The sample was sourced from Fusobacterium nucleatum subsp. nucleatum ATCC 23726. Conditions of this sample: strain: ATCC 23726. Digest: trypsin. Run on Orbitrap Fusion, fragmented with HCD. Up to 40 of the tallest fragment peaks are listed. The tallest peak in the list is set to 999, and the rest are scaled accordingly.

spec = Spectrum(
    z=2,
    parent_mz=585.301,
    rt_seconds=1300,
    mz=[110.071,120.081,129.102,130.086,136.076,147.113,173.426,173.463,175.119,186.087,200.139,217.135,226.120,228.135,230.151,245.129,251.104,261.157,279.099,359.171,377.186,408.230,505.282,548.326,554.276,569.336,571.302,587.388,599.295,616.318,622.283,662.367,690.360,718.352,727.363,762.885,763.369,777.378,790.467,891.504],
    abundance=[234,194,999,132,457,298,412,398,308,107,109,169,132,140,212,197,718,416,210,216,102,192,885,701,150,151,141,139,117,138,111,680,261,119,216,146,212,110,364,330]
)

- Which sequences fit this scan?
  * DYTKNPIYR - high, 99%

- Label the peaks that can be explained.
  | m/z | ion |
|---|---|
| 175.119 | y(1) |
| 548.326 | y(4) |
| 662.367 | y(5) |
| 790.467 | y(6) |
| 891.504 | y(7) |
| 279.099 | b(2) |
| 622.283 | b(5) |
| 251.104 | a(2) |
| 136.076 | Imm-Y |

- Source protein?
  glutamate formimidoyltransferase (ftcD, D5RBK0), residues 235 to 243.

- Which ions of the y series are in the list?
  y1, y4, y5, y6 and y7.

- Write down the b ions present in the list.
  b2 and b5.